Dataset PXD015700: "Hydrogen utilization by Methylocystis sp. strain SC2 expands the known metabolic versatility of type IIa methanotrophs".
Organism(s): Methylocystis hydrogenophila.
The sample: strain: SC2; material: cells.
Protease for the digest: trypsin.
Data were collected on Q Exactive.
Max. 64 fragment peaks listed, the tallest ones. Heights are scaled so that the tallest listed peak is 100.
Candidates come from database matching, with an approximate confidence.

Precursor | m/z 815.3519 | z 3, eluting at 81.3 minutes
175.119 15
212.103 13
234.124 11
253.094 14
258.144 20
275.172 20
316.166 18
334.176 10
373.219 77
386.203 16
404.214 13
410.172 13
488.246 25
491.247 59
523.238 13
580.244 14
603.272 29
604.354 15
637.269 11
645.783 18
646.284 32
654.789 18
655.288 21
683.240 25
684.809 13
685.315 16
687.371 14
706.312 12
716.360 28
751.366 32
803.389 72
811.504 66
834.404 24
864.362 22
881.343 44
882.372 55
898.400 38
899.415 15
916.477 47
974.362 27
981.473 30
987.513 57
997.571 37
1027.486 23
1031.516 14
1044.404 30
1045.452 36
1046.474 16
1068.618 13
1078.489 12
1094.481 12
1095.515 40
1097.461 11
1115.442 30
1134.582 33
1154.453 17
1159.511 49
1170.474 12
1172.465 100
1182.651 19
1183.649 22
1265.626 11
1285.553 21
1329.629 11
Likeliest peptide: TPHDEWDYAGINFM[Oxidation]M[Oxidation]LSEQK (firm)
PTMs: oxidation on M14 and oxidation on M15
Molecular formula: C107H154N26O36S2
Calculated mass: 2443.0460 Da
Precursor error: -5.0 ppm
Matched intensity: 37%
Neutral mass: 2443.034 Da
Residues the ladder does not order: T1-D7, M15-L16, Q19-K20
Peak assignments:
175.119 15 unknown
212.103 13 unknown
234.124 11 unknown
253.094 14 unknown
258.144 20 y2-NH3
275.172 20 y2
316.166 18 unknown
334.176 10 unknown
373.219 77 unknown
386.203 16 y3-H2O
404.214 13 y3
410.172 13 unknown
488.246 25 unknown
491.247 59 y4
523.238 13 y8^2+
580.244 14 unknown
603.272 29 unknown
604.354 15 unknown
637.269 11 unknown
645.783 18 unknown
646.284 32 unknown
654.789 18 unknown
655.288 21 unknown
683.240 25 unknown
684.809 13 unknown
685.315 16 unknown
687.371 14 y6-CH4SO
706.312 12 unknown
716.360 28 unknown
751.366 32 y6
803.389 72 unknown
811.504 66 unknown
834.404 24 y7-CH4SO
864.362 22 unknown
881.343 44 b7
882.372 55 unknown
898.400 38 y7
899.415 15 unknown
916.477 47 unknown
974.362 27 unknown
981.473 30 y8-CH4SO
987.513 57 unknown
997.571 37 unknown
1027.486 23 unknown
1031.516 14 unknown
1044.404 30 b8
1045.452 36 unknown
1046.474 16 unknown
1068.618 13 unknown
1078.489 12 unknown
1094.481 12 unknown
1095.515 40 y9-CH4SO
1097.461 11 unknown
1115.442 30 b9
1134.582 33 unknown
1154.453 17 b10-H2O
1159.511 49 y9
1170.474 12 unknown
1172.465 100 b10
1182.651 19 unknown
1183.649 22 unknown
1265.626 11 y11-CH4SO
1285.553 21 b11
1329.629 11 y11
Apparently also in the isolation window: M[Oxidation]YVHTSFPNNTFALDLSDPTR, charge 3, m/z 814.72; its peaks: 175.119 y1; 373.219 y3; 410.172 b3; 488.246 y4; 803.389 y7; 916.477 y8; 987.513 y9; 1134.582 y10